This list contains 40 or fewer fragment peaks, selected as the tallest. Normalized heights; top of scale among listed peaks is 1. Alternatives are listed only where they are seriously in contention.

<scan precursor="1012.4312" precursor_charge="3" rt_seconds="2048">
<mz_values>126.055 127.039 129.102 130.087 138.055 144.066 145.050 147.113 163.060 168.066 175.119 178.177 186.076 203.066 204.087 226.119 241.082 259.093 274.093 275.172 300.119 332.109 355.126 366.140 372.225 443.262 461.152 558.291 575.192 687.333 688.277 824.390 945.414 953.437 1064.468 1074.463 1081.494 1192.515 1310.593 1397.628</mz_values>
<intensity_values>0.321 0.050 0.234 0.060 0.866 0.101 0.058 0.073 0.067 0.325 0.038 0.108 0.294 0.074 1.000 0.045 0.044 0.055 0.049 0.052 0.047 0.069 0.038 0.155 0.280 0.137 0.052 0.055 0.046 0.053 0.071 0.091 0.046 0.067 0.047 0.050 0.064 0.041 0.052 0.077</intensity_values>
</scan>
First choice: SDEENLKEEC[Carbamidomethyl]SSTESTQQEHEDAPGAK (confident)
Modifications: carbamidomethylation on C10 | Monoisotopic mass: 3034.2582 Da | Precursor error: +4.5 ppm | Intensity explained: 34% | Bond coverage: 18 of 26 | Protein match: Pleckstrin homology-like domain family B member 1 (Phldb1, Q6PDH0) | Position in protein: 687-713 | Precursor neutral mass: 3034.272 Da | Order not shown by the fragments: S1-D2, K7-E8, C10-E14, T16-Q17, G25-A26
Assigned peaks:
129.10: y1-H2O
130.09: y1-NH3
147.11: y1
203.07: b2
226.12: APG internal
275.17: y3
332.11: b3
372.23: y4
443.26: y5
461.15: b4
558.29: y6
575.19: b5
687.33: y7
688.28: b6
824.39: y8
945.41: b8
953.44: y9
1064.47: y10-NH3
1074.46: b9
1081.49: y10
1192.52: y11-NH3
1310.59: y12
1397.63: y13

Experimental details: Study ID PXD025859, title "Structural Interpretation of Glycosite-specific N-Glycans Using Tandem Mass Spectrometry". Sample conditions: organism: Mus musculus; material: brain; treatment: untreated; extract: MAX glycopeptide enrichment. Digestion enzyme: trypsin. Instrument used: Orbitrap Fusion Lumos. Fragmentation used: HCD.